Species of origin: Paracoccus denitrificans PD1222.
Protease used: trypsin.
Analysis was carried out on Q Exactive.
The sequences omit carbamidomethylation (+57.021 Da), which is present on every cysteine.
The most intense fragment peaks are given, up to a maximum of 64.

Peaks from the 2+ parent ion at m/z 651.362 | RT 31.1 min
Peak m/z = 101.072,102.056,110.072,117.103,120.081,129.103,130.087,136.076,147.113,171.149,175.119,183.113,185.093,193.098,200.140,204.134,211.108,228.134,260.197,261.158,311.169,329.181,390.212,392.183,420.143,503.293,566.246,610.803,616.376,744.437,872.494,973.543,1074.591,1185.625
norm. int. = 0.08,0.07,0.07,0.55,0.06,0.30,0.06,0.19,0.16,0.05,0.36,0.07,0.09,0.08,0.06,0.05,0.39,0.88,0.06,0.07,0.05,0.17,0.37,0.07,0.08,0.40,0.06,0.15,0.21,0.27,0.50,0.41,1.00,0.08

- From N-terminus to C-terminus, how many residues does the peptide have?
  Residue count: 12.

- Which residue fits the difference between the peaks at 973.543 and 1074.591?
  Peak-to-peak difference 101.048; matches threonine (T), residue mass 101.048.

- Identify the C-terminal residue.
  Arginine, symbol R.

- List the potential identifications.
  VQTTGAQIISQR
Confidence: 99%

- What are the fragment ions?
  175.12: y1, 390.21: y3, 503.29: y4, 616.38: y5, 744.44: y6, 872.49: y8, 973.54: y9, 1074.59: y10, 228.13: b2, 329.18: b3, 1185.63: y11-NH3, 211.11: b2-NH3, 311.17: b3-H2O, 200.14: a2, 101.07: immonium Q

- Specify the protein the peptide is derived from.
  Peptidoglycan glycosyltransferase (Pden_0585, A1AZK3), residues 80 to 91.

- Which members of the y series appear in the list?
  y1, y3, y4, y5, y6, y8, y9 and y10.

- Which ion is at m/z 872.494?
  Peak m/z 872.494 -> y8: the last 8 residues (GAQIISQR), charge 1+.